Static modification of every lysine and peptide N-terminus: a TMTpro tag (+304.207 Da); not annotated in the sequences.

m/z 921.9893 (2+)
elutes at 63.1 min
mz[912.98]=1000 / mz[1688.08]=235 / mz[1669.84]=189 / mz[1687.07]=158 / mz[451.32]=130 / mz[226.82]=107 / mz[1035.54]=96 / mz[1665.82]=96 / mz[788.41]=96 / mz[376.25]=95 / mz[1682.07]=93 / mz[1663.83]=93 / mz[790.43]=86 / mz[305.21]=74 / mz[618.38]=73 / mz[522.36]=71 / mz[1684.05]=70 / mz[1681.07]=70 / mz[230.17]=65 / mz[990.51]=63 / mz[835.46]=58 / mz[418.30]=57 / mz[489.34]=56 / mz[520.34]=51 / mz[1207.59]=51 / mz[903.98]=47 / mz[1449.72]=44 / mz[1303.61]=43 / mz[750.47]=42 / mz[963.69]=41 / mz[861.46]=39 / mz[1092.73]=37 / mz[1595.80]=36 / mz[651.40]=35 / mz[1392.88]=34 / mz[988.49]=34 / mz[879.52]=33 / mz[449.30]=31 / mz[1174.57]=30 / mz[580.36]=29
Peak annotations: y1 451.32 | y2 522.36 | y3 651.40 | b1 376.25 | b2 489.34 | b3 618.38 | b5 790.43 | b6 861.46 | b7 990.51 | y4-H2O 835.46 | y6-H2O 1035.54 | y8-H2O 1207.59 | y10-H2O 1449.72 | b8-H2O 1174.57 | b9-H2O 1303.61 | p-H2O++ 912.98 | intact tag 305.21
Potential peptides:
- ALEGDAEW[Oxidation]EAK, good, 90%
Modified residues: oxidation on W8
Molecular formula: C69[13C]14H129N15[15N]4O27
Calculated monoisotopic mass: 1841.9656 Da
Error: -0.9 ppm
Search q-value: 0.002
Measured neutral mass: 1841.964 Da
Order not fixed by the main ion series: G4-D5

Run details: Cleaved with trypsin. The spectra were recorded on Orbitrap Fusion Lumos.